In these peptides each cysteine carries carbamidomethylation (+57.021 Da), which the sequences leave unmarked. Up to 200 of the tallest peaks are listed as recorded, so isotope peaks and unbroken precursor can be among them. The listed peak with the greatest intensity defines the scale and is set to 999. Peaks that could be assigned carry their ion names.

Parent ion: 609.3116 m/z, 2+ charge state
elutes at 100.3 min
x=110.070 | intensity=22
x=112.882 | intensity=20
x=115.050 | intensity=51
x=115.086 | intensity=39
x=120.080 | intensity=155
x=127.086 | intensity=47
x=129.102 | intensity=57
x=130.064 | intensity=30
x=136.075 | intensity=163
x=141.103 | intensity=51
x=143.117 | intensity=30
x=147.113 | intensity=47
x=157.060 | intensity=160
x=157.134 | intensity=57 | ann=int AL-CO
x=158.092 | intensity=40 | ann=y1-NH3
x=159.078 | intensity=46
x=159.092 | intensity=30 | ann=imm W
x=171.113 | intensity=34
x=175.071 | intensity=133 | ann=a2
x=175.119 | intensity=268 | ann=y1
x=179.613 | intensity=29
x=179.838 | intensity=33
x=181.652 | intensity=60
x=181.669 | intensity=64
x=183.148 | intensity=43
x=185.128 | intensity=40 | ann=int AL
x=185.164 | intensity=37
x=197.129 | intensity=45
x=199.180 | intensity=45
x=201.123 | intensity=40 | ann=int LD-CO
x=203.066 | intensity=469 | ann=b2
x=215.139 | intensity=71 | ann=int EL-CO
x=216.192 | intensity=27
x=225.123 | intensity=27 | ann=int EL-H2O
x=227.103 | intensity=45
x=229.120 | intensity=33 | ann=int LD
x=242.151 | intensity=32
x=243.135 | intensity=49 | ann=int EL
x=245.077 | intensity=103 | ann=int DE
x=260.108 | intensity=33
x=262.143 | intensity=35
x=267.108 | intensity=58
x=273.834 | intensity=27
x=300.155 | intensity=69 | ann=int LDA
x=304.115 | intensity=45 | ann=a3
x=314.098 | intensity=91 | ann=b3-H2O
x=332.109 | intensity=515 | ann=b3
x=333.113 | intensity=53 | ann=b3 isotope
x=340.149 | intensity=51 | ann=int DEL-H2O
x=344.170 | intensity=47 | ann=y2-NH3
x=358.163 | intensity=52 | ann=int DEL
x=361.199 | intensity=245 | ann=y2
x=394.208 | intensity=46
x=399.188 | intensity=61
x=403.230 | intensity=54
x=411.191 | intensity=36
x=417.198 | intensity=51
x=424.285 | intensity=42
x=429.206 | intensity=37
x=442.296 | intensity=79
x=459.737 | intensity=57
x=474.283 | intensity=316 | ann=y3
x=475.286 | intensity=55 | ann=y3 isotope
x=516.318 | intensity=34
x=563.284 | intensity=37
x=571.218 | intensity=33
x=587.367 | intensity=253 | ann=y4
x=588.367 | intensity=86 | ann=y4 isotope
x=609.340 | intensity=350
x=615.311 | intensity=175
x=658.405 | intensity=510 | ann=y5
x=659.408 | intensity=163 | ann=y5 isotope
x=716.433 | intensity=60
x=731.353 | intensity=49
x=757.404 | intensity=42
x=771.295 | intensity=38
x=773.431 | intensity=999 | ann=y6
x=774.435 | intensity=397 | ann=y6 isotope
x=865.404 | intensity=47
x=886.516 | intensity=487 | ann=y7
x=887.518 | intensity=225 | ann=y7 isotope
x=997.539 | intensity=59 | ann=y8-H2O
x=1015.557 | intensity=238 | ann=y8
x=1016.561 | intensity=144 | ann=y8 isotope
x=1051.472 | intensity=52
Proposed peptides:
- SDELDALLWR [99%]
Mods: none
Chemical formula: C54H84N14O18
Calculated monoisotopic mass: 1216.6088 Da
Error: -0.1 ppm
Intensity explained: 69%
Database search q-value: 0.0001
From protein: L-cysteine:1D-myo-inositol 2-amino-2-deoxy-alpha-D-glucopyranoside ligase (mshC, P9WJM9)
Neutral mass: 1216.609 Da
Order not fixed by the main ion series: S1-D2

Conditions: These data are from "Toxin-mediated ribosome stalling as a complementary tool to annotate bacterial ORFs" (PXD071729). The sample was sourced from Mycobacterium tuberculosis H37Rv. Cleavage enzyme: trypsin. Spectra from Orbitrap Eclipse.